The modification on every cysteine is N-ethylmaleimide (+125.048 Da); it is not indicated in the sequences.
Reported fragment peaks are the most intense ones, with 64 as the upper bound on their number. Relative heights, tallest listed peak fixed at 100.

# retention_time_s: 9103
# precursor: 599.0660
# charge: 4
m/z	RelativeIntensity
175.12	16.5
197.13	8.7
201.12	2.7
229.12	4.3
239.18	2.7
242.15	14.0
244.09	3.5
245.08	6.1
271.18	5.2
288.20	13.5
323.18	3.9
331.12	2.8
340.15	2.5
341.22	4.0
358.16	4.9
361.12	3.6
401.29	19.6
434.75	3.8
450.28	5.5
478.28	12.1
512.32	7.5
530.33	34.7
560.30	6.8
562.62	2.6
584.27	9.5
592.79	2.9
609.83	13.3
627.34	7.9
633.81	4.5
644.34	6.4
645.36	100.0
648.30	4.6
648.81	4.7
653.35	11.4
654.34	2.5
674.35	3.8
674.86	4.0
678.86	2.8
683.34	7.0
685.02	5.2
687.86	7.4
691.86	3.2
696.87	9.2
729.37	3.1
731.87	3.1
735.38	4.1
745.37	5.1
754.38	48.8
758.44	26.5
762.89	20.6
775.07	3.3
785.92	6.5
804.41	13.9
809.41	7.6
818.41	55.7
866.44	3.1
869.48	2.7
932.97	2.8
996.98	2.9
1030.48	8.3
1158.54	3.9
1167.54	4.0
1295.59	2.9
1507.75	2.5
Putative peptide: AAVVHGAELRDVSSDQLDEILR
Probability: 0.99
Mods: none | Formula: C101H169N31O36 | Matched intensity: 78%
Peak assignments: {"y1": 175.12, "y2": 288.20, "y3": 401.29, "y4": 530.33, "y5": 645.36, "y5^2": 323.18, "y6": 758.44, "y18^3": 685.02, "b3": 242.15, "b4": 341.22, "b5": 478.28, "b8": 735.38, "b11^2": 560.30, "b12^2": 609.83, "b13^2": 653.35, "b14^2": 696.87, "b15": 1507.75, "b15^2": 754.38, "b16^2": 818.41, "b19^2": 996.98, "y2-NH3": 271.18, "y4-H2O": 512.32, "y5-H2O": 627.34, "y7-NH3": 869.48, "y7-H2O^2": 434.75, "b13-H2O^2": 644.34, "b14-H2O^2": 687.86, "b15-H2O^2": 745.37, "b16-H2O^2": 809.41, "b17-NH3^2": 866.44, "a5": 450.28, "int LD-CO": 201.12, "int LD": 229.12, "int DQ": 244.09, "int DE": 245.08, "int SDQ": 331.12, "int LDE-H2O": 340.15, "int LDE": 358.16}

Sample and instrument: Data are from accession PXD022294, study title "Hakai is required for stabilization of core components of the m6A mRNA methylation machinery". The sample originates from Drosophila melanogaster. The sample: strain: S2R+; material: cells; genotype: control knockdown (lacZ dsRNA). Enzyme: trypsin. Data were collected with HCD fragmentation on Q Exactive Plus.